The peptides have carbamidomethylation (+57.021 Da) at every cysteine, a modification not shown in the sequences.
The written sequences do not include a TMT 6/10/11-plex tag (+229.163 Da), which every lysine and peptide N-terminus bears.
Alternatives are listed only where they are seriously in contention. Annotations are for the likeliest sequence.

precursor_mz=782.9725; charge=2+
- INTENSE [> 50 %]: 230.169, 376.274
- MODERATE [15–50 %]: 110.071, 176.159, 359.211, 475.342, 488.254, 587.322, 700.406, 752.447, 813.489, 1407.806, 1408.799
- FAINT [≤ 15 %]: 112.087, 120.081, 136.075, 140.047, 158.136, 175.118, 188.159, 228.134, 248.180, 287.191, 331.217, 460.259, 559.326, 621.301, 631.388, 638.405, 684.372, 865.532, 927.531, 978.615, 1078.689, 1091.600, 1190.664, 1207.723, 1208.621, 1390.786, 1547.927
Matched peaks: whole tag at 230.169; y1 at 376.274; b3 at 587.322; b2 at 488.254; b4 at 700.406; b1 at 359.211; y4 at 752.447; b5 at 813.489; y2 at 475.342; a1 at 331.217; y3 at 638.405; imm. Y at 136.075; y5 at 865.532; b6 at 927.531; a3 at 559.326; a2 at 460.259; y6 at 978.615; internal IN at 228.134
Shortlist:
#1 EEVIINYVK (almost certain)
Mods: only the fixed ones | Matched intensity: 62% | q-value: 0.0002 | From protein: PRKCA-binding protein (NEMVEDRAFT_v1g235323, A7SDZ2) | Protein positions: 92-100 | Observed mass: 1563.930 Da

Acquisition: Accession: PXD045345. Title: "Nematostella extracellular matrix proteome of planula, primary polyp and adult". The sample is from Nematostella vectensis. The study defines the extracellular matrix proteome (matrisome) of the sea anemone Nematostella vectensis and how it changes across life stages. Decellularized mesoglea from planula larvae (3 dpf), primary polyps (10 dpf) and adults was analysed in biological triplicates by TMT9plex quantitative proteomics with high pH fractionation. Recorded for this sample: material: decellularized mesoglea (extracellular matrix). Enzymatic digestion was performed using trypsin. The instrument in this experiment was Q Exactive.